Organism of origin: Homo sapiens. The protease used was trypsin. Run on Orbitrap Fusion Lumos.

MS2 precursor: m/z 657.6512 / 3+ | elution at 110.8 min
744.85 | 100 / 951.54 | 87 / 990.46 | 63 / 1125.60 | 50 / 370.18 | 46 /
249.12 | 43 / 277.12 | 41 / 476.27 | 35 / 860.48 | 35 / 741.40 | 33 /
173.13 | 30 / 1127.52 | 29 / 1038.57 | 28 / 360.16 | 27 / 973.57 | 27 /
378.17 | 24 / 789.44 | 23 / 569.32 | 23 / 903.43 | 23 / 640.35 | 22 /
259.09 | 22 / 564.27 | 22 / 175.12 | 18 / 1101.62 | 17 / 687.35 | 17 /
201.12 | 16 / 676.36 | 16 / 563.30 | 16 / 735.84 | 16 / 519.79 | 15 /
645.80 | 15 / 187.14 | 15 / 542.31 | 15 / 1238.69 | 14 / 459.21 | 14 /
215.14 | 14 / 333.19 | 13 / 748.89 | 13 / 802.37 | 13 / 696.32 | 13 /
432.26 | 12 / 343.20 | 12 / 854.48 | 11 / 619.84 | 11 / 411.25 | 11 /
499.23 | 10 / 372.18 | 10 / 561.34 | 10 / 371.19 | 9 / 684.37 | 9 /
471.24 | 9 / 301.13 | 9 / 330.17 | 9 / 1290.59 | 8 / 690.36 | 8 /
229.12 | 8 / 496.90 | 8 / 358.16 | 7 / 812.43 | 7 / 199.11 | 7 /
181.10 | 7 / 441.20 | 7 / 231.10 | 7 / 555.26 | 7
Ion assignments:
175.12 y1
411.25 y3
903.43 y7
990.46 y8
1127.52 y9
564.27 y9 2+
1290.59 y10
645.80 y10 2+
696.32 y11 2+
744.85 y12 2+
370.18 b3
555.26 y9-H2O 2+
735.84 y12-H2O 2+
499.23 PTYH internal
First choice: C[+39.9949]LLIPTYHSTDFEVHR
Est. probability: 0.70
Not ruled out: none found
Precursor neutral mass: 1969.932 Da